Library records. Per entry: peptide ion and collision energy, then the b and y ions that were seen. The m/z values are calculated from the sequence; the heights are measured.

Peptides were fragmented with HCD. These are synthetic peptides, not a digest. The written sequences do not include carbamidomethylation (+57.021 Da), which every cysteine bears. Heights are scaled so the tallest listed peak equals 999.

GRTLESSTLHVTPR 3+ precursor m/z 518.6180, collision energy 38
158.092 39 b3^2
175.119 375 y1
272.172 262 y2
305.177 666 y5^2
315.178 24 b3
361.719 38 y6^2
373.219 388 y3
428.262 256 b4
455.759 31 y8^2
472.288 999 y4
499.275 24 y9^2
541.783 94 b10^2
557.304 200 b5
609.347 698 y5
644.336 129 b6
722.431 137 y6
731.368 168 b7
832.416 400 b8
945.500 370 b9
997.543 25 y9

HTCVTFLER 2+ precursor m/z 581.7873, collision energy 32
175.119 324 y1
239.114 652 b2
304.162 37 y2
399.145 41 b3
417.246 42 y3
462.734 10 y7^2
498.213 43 b4
513.258 13 y8^2
564.314 81 y4
599.261 24 b5
665.362 292 y5
746.329 36 b6
764.430 255 y6
859.413 24 b7
924.461 999 y7
988.456 24 b8
1025.508 923 y8

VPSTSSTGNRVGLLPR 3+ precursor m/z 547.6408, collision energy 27
175.119 8 y1
197.128 107 b2
272.172 6 y2
284.160 23 b3
385.208 9 b4
385.256 8 y3
462.791 5 y8^2
472.240 4 b5
491.301 26 y9^2
494.246 10 b10^2
498.340 3 y4
541.825 42 y10^2
543.781 3 b11^2
555.361 20 y5
585.341 109 y11^2
628.857 240 y12^2
654.430 7 y6
679.381 345 y13^2
685.375 4 b14^2
722.897 999 y14^2
771.423 435 y15^2

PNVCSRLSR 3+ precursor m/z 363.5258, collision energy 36
175.119 862 y1
212.103 266 b2
262.151 336 y2
266.172 54 y4^2
309.688 344 y5^2
311.171 37 b3
375.235 473 y3
389.703 349 y6^2
414.213 12 b7^2
439.237 508 y7^2
496.259 999 y8^2
618.368 18 y5
714.335 16 b6
778.399 71 y6
827.419 46 b7

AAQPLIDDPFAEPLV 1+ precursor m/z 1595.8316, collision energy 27
271.140 131 b3
328.223 308 y3
368.193 77 b4
457.266 46 y4
481.277 281 b5
594.361 534 b6
709.388 130 b7
772.424 999 y7
824.415 419 b8
887.451 126 y8
1068.536 267 b10
1139.573 533 b11
1268.616 865 b12
1325.699 274 y12
1478.753 47 b14

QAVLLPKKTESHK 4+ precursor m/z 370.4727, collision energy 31
147.113 173 y1
200.103 39 b2
284.172 35 y2
299.171 61 b3
318.850 127 y8^3
356.545 51 y9^3
365.198 43 y6^2
370.229 176 b10^3
371.204 195 y3
394.240 374 y10^3
412.255 26 b4
429.246 113 y7^2
444.926 34 b12^3
477.772 999 y8^2
500.246 42 y4
534.314 262 y9^2
590.856 134 y10^2
601.294 143 y5
729.389 256 y6
857.484 79 y7
954.537 71 y8

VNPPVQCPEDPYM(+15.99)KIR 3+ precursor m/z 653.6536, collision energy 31
175.119 66 y1
214.119 378 b2
288.203 33 y2
363.702 13 y5^2
412.228 999 y6^2
416.298 35 y3
469.742 110 y7^2
563.333 84 y4
662.805 51 y10^2
726.397 50 y5
726.834 70 y11^2
776.368 47 y12^2
823.449 307 y6
824.895 332 y13^2
873.421 981 y14^2
938.476 46 y7
1164.572 89 y9
1324.602 27 y10

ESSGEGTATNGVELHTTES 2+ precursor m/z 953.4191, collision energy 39
106.050 81 y1
217.082 571 b2
235.092 51 y2
361.135 158 b4
437.188 55 y4
574.247 999 y5
687.331 213 y6
816.373 201 y7
972.463 123 y9
1086.506 88 y10
1187.554 102 y11
1258.591 58 y12

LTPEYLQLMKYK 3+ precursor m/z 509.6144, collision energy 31
147.113 139 y1
215.139 353 b2
285.159 14 y4^2
310.176 230 y2
341.701 13 y5^2
462.273 20 y7^2
543.804 142 y8^2
569.312 253 y4
608.326 206 y9^2
609.334 21 b10^2
656.852 999 y10^2
682.396 260 y5
707.376 83 y11^2
810.454 183 y6
923.538 180 y7
1086.602 336 y8
1215.644 125 y9
1217.660 17 b10

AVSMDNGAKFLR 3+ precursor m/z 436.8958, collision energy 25
171.113 121 b2
175.119 87 y1
258.145 8 b3
288.203 29 y2
403.238 71 y7^2
435.271 36 y3
460.751 96 y8^2
526.271 73 y9^2
563.366 19 y4
569.787 999 y10^2
619.322 38 y11^2
634.404 13 y5
691.425 29 y6
805.468 25 y7
920.495 46 y8

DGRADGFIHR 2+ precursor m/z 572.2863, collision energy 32
175.119 520 y1
312.178 37 y2
329.157 38 b3
400.194 40 b4
425.262 27 y3
485.230 66 b9^2
486.262 29 y8^2
514.773 999 y9^2
515.221 119 b5
629.352 250 y5
719.311 29 b7
744.379 54 y6
815.416 104 y7
832.395 90 b8
969.454 160 b9

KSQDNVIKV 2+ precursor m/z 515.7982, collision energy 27
118.086 32 y1
216.134 25 b2
246.181 568 y2
287.135 7 b5^2
336.669 28 b6^2
344.193 15 b3
359.265 75 y3
393.211 9 b7^2
408.235 6 y7^2
451.751 6 y8^2
457.259 42 b8^2
458.334 11 y4
459.220 103 b4
572.377 83 y5
573.263 50 b5
672.331 317 b6
687.404 29 y6
785.415 999 b7
815.462 63 y7
902.494 306 y8
913.510 55 b8

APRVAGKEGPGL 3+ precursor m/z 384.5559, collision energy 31
132.102 256 y1
169.097 25 b2
189.123 100 y2
212.637 28 b4^2
248.156 11 b5^2
286.176 272 y3
325.198 135 b3
340.714 14 b7^2
343.198 125 y4
405.235 11 b8^2
424.267 171 b4
433.746 108 b9^2
472.240 19 y5
482.272 31 b10^2
492.285 138 y10^2
495.304 85 b5
510.783 29 b11^2
540.812 999 y11^2
552.325 113 b6
600.335 44 y6
657.357 156 y7
680.420 64 b7
728.394 53 y8
809.463 20 b8
827.462 33 y9
866.484 67 b9

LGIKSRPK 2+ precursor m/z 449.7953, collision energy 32
147.113 217 y1
171.113 27 b2
244.166 108 y2
308.200 155 y5^2
393.253 156 y7^2
400.267 129 y3
487.299 999 y4
615.394 472 y5
785.499 261 y7